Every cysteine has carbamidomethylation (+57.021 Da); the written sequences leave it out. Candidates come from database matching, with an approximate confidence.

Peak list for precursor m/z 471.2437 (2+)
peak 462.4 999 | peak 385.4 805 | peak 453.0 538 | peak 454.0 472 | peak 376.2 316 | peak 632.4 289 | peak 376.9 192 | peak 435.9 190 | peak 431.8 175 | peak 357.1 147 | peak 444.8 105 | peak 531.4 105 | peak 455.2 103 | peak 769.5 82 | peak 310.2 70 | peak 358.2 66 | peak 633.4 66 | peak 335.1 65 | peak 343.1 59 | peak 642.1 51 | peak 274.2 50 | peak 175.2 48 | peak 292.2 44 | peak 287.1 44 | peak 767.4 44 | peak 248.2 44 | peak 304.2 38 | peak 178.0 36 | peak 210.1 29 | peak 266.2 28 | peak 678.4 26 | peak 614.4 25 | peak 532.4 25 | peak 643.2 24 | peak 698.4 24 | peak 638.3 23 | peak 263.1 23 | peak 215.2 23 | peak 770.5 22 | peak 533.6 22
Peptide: ATHTNLER
ID confidence: 99%
Other possibilities: none close
Formula: C38H64N14O14
Precursor mass error: +0.2 ppm
Share of listed intensity explained: 58%
Bond coverage: 6 of 7
Protein: Transcription regulatory protein SNF2 (SNF2, P22082)
Residues: 635-642
Species: Saccharomyces cerevisiae
Measured neutral mass: 940.473 Da
Specificity: one end was not made by the enzyme
Assigned peaks:
462.4: precursor-H2O^2
385.4: y6^2
376.2: y6-H2O^2
632.4: y5
435.9: y7^2
531.4: y4
769.5: y6
310.2: b3
633.4: y5 iso1
175.2: y1
292.2: b3-H2O
767.4: b7
304.2: y2
266.2: y4^2
614.4: y5-H2O
532.4: y4 iso1
638.3: b6
770.5: y6 iso1

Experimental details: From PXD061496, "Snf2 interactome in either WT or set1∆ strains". Taxon: Saccharomyces cerevisiae. The enzyme used for digestion was trypsin. Acquisition instrument: Orbitrap Fusion. Expect fragment mass errors of up to 0.5 m/z.